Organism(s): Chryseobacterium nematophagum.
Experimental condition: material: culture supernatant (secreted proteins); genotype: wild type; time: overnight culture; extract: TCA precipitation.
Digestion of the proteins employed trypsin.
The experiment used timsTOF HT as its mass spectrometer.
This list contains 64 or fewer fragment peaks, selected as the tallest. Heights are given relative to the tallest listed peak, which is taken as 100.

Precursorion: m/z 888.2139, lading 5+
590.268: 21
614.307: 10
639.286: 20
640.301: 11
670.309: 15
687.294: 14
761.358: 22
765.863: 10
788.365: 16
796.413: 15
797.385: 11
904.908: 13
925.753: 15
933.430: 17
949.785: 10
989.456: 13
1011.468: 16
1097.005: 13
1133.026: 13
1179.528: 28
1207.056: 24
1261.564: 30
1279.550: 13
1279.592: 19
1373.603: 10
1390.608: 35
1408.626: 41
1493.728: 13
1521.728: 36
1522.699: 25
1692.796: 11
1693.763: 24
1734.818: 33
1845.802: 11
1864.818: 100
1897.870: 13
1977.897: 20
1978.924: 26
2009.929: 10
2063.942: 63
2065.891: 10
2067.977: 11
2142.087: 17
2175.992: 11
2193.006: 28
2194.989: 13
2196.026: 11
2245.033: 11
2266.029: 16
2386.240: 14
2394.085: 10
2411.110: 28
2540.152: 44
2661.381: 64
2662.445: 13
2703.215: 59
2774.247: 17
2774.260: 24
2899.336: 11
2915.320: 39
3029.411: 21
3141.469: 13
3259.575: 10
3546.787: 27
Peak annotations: y11(2+) = 614.307; y15 = 1692.796; y17 = 1864.818; y18 = 1977.897; y18(2+) = 989.456; y20 = 2193.006; y20(2+) = 1097.005; y22 = 2411.110; y23 = 2540.152; y24 = 2703.215; y25 = 2774.260; y28 = 3029.411; b11 = 1279.592; b11(2+) = 640.301; b12 = 1408.626; b13 = 1521.728; b13(2+) = 761.358; b16 = 1734.818; b17 = 1897.870; b20 = 2245.033; b34(3+) = 1261.564; y20-17 = 2175.992; y22-17 = 2394.085; y27-17 = 2899.336; y29-17 = 3141.469; b12-18 = 1390.608; b14-17(2+) = 788.365
Best hit: RPNGYNQSNFTQ(deam)IAAAYEFAQSIGDYSTNSPNHHGTPPQR - possible, 50%; or RPN(deam)GYNQSNFTQIAAAYEFAQSIGDYSTNSPNHHGTPPQR - unlikely, 25%
Neutral mass: 4436.033 Da